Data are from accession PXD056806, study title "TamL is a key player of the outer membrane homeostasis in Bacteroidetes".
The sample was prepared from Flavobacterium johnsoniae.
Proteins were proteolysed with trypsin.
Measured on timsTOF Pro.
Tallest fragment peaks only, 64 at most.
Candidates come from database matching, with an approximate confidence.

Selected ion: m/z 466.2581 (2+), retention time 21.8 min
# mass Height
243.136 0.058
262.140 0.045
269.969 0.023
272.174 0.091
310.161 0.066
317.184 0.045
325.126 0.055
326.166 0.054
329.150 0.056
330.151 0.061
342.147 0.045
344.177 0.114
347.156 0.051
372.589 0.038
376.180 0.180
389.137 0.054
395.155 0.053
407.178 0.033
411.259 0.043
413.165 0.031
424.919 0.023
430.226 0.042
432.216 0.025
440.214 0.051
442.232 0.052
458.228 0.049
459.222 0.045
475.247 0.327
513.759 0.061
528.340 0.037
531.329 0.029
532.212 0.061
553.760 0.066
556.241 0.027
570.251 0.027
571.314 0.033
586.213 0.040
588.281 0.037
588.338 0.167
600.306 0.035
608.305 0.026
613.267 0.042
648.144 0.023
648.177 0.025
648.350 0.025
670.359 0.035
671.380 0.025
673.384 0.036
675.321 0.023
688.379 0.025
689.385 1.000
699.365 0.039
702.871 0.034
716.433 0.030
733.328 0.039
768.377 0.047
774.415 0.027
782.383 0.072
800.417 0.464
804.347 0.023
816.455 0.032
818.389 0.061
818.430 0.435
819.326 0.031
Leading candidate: IETIVNDK - secure, 99%
PTMs: none
Molecular formula: C40H70N10O15
Precursor mass error: -0.6 ppm
Matched intensity: 60%
Bond coverage: 6 of 7
Source protein: WGR domain-containing protein, predicted DNA-binding domain in MolR (SAMN05444388_102266, A0A1M5IV17)
Position in protein: 265-272
Organism: Flavobacterium johnsoniae
Termini: one end was not made by the enzyme
Stretches of unproven order: D7-K8
Fragment ions:
689.385 y6+
800.417 y7-H2O+
818.430 y7+
475.247 y4+
376.180 y3+
588.338 y5+
344.177 b3+
243.136 b2+
326.166 b3-H2O+
442.232 internal IVND
458.228 y4-NH3+
768.377 b7-NH3+
262.140 y2+
571.314 y5-NH3+
671.380 y6-H2O+